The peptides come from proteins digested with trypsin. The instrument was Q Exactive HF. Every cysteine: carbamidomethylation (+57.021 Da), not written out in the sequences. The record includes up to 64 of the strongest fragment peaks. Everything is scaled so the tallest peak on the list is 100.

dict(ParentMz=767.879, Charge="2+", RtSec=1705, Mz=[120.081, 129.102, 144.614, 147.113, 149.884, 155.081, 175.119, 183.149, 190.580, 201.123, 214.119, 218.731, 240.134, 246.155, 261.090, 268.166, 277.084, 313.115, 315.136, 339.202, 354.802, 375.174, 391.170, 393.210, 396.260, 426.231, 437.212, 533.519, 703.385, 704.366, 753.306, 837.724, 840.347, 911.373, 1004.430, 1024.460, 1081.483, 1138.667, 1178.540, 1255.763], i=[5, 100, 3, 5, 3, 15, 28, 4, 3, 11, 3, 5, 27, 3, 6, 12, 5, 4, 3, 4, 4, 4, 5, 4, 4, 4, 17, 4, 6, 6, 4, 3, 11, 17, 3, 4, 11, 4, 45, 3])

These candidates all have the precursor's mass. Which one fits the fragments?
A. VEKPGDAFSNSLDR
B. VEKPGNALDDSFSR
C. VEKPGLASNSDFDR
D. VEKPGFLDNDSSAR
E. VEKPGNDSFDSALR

C

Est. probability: 99%
Peak assignments:
120.081,imm. F
175.119,y1
201.123,a2
268.166,int PGL
339.202,b3-H2O
396.260,int KPGL
426.231,int PGLAS
437.212,y3
753.306,y6
840.347,y7
911.373,y8
1024.460,y9
1081.483,y10
1178.540,y11